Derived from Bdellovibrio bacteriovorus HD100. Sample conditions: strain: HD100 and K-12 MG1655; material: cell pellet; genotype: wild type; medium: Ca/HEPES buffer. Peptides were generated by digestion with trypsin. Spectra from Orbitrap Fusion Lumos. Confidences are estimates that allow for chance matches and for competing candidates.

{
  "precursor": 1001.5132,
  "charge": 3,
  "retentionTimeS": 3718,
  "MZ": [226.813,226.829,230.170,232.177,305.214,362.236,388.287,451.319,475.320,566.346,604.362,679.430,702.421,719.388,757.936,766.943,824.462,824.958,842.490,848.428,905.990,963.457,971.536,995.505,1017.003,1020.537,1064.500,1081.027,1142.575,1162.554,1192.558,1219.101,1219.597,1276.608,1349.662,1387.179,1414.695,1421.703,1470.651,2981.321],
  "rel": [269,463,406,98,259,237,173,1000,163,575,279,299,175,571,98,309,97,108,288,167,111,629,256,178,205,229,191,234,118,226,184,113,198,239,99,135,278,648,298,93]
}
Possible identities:
  [+304.2071]-GLEDEDTQYDEK[+304.2071]EYIDK[+304.2071]: 0.99
Molecular formula: C113[13C]21H207N23[15N]6O47; Error: -1.6 ppm; Intensity explained: 73%; Bonds covered: 16 of 16; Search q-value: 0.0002; Source protein: RNA polymerase sigma factor SigA (rpoD, Q6MR57); Residues whose order the peaks leave open: none
Peak labels: 451.319 y1 | 963.457 b6 | 566.346 y2 | 719.388 b4 | 766.943 y7++ | 679.430 y3 | 1470.651 b10 | 842.490 y4 | 604.362 b3 | 305.214 cleaved tag | 971.536 y5 | 1276.608 b16++ | 362.236 b1 | 1081.027 b13++ | 1020.537 y11++ | 1162.554 b14++ | 1219.597 b15++ M+1 | 1064.500 b7 | 1192.558 b8 | 995.505 precursor-H2O+++ | 702.421 y6++ | 848.428 b5 | 475.320 b2 | 1142.575 y13++ | 1219.101 b15++ | 905.990 y9++ | 824.958 y8++ M+1 | 757.936 y7-H2O++ | 824.462 y8++